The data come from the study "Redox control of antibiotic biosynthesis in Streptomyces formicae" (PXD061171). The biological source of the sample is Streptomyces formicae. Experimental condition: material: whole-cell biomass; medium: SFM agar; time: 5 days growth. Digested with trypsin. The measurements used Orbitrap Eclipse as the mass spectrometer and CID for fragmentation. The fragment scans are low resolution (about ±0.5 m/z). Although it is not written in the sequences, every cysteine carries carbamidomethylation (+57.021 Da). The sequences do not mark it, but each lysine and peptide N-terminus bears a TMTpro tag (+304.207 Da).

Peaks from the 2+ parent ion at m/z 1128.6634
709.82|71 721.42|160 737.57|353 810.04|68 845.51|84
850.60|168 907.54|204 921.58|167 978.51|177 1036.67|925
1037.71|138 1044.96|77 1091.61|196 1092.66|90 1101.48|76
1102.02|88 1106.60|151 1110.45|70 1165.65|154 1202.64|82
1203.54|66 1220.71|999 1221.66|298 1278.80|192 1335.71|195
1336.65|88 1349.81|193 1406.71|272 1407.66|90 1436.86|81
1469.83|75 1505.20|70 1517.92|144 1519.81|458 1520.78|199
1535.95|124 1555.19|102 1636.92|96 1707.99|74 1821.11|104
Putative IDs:
* KLADELASVTALFNR | 99%
Modifications: only the fixed ones
Chemical formula: C89[13C]14H172N22[15N]4O29
Mass error: -0.5 ppm
Explained intensity: 88%
Backbone bonds with an ion: 12 of 14
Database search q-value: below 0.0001
Protein's organism: Streptomyces formicae
Observed mass: 2255.312 Da
Order not fixed by the main ion series: F13-R15
Peaks accounted for: 721.42 (y6); 737.57 (b1); 810.04 (b10-H2O^2+); 850.60 (b2); 907.54 (y8); 921.58 (b3); 978.51 (y9); 1036.67 (b4); 1037.71 (b4 iso1); 1091.61 (y10); 1092.66 (y10 iso1); 1165.65 (b5); 1202.64 (y11-H2O); 1203.54 (y11-H2O iso1); 1220.71 (y11); 1221.66 (y11 iso1); 1278.80 (b6); 1335.71 (y12); 1336.65 (y12 iso1); 1349.81 (b7); 1406.71 (y13); 1407.66 (y13 iso1); 1436.86 (b8); 1517.92 (b9-H2O); 1519.81 (y14); 1520.78 (y14 iso1); 1535.95 (b9); 1636.92 (b10); 1707.99 (b11); 1821.11 (b12)